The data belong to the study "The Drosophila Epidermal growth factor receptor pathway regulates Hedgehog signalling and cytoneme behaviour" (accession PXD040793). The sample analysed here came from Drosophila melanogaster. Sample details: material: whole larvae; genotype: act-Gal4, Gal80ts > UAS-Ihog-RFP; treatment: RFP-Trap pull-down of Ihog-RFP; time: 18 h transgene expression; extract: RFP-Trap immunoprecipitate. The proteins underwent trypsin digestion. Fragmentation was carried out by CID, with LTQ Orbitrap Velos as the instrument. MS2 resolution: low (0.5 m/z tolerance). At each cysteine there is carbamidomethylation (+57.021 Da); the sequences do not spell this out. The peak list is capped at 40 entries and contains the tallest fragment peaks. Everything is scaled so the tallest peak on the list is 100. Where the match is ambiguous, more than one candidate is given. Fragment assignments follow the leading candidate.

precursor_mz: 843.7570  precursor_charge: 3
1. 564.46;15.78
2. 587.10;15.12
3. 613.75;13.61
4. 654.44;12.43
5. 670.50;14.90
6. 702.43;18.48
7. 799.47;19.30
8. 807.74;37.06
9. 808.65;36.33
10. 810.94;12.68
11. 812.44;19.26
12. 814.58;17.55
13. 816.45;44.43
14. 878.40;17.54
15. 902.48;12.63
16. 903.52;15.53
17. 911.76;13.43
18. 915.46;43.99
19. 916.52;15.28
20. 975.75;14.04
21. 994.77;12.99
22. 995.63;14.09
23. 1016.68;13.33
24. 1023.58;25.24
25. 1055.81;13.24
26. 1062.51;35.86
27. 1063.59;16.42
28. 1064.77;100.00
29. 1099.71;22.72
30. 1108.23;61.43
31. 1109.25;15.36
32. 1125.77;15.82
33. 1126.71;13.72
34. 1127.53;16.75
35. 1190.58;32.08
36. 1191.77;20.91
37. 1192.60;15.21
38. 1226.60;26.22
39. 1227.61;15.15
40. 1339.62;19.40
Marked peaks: {"y(7)": 702.43, "y(8) +N": 816.45, "y(9) +V": 915.46, "y(10) +F": 1062.51, "y(11) +Q": 1190.58, "b(6)": 654.44, "b(10)": 1127.53, "b(10)++": 564.46, "b(11) +V": 1226.60, "b(11)++": 613.75, "b(12) +I": 1339.62, "b(12)++": 670.50, "b(14)++ +QF": 807.74, "b(19)++": 1064.77, "b(20)++ +S": 1108.23, "y(15)-H2O++": 814.58, "y(9) M+1": 916.52, "y(10) M+1": 1063.59, "y(11) M+1": 1191.77, "b(11) M+1": 1227.61}
ID: QANVQLTENEVIQFVNDNASPAK
ID confidence: confident
Molecular formula: C108H173N31O39 | Calculated monoisotopic mass: 2528.2507 Da | Mass error: -0.6 ppm | Intensity explained: 63% | Species: Drosophila melanogaster | Residues the ladder does not order: Q1-L6, T7-E10, D17-A19, P21-K23